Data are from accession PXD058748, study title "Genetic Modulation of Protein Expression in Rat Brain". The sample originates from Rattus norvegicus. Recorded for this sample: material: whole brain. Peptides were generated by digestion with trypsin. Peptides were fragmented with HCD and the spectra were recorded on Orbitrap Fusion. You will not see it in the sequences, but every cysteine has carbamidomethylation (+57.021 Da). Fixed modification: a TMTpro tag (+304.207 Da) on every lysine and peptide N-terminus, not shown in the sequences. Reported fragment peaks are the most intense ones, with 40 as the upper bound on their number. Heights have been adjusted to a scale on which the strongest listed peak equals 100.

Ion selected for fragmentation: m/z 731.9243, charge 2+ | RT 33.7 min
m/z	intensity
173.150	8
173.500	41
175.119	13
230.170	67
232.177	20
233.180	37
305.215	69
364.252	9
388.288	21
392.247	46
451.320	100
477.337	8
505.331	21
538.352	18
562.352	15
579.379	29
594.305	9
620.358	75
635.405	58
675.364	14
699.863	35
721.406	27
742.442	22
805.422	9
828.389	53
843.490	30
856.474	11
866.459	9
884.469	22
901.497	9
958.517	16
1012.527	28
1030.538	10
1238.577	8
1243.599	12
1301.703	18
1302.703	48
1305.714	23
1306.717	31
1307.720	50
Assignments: {"y1 +K": 451.320, "y2 +Q": 579.379, "y3 +Y": 742.442, "y4 +T": 843.490, "y5 +D": 958.517, "b1 +S": 392.247, "b2 +L": 505.331, "b3 +D": 620.358, "b4 +T": 721.406, "b5 +Y": 884.469, "b6 +Q": 1012.527, "y2-NH3": 562.352, "b5-H2O": 866.459, "a1": 364.252, "a2": 477.337, "a5": 856.474, "tag ion": 305.215}
Matches:
1. SLDTYQK, secure
Molecular formula: C53[13C]14H109N11[15N]4O20
Precursor error: +1.1 ppm
Bond coverage: 6 of 6
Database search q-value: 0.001
Stretches of unproven order: none